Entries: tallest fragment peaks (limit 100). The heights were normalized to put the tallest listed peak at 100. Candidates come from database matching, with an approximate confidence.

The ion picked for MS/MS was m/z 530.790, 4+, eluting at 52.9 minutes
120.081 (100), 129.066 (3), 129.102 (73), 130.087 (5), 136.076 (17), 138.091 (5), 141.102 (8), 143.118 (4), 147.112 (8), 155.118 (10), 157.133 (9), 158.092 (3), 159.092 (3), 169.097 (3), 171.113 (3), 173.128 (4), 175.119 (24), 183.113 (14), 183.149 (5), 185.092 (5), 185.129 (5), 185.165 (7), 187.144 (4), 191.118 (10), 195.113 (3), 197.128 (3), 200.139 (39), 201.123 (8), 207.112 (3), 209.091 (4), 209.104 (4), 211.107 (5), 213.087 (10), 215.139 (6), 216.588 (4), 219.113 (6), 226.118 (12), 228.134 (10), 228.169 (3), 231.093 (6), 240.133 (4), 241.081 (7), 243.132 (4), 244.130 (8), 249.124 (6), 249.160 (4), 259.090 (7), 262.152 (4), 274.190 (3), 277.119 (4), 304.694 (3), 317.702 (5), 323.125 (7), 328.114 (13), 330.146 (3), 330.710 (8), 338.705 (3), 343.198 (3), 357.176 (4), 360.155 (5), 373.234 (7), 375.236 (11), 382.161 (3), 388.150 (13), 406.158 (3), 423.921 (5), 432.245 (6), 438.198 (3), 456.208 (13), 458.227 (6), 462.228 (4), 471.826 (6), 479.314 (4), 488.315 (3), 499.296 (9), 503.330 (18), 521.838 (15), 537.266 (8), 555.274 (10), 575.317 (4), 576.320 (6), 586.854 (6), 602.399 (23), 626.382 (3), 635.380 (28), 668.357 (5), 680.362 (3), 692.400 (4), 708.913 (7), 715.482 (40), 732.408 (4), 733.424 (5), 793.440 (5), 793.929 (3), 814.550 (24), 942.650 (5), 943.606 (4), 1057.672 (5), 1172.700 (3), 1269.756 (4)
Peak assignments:
imm F	120.08
y6	715.48
a2	200.14
y11^2+	635.38
y1	175.12
y7	814.55
y5	602.40
y4	503.33
int. TV-18	183.11
int. EEF-18	388.15
int. PDDK	456.21
int. PDD	328.11
y3	375.24
b2	228.13
int. PDDKV	555.27
int. PD	213.09
int. FA-28	191.12
int. TV	201.12
int. DK	244.13
int. EE-18	241.08
y12^2+	708.91
int. EE	259.09
int. FA	219.11
int. LE-28	215.14
int. EF-28	249.12
y10^2+	586.85
y8^2+	471.83
int. DDKV	458.23
y11^3+	423.92
b2-17	211.11
int. PDDKVI	668.36
y8	942.65
int. PD-28	185.09
int. FPD	360.16
y9	1057.67
y11	1269.76
int. TV-28	173.13
int. LE	243.13
int. EF	277.12
b3	357.18
int. EEF	406.16
y1-17	158.09
int. DKV	343.20
y10	1172.70
y2	274.19
int. KV	228.17
Candidates:
- NLEEFAFPDDKVIVKTVR [confident]
Elemental formula: C97H154N24O29; Calculated monoisotopic mass: 2119.1314 Da; Bond coverage: 14 of 17; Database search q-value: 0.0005; Order taken from the database: N1-L2, E4-A6

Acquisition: Enzymatic digestion was performed using trypsin. Which instrument and fragmentation? Q Exactive and HCD.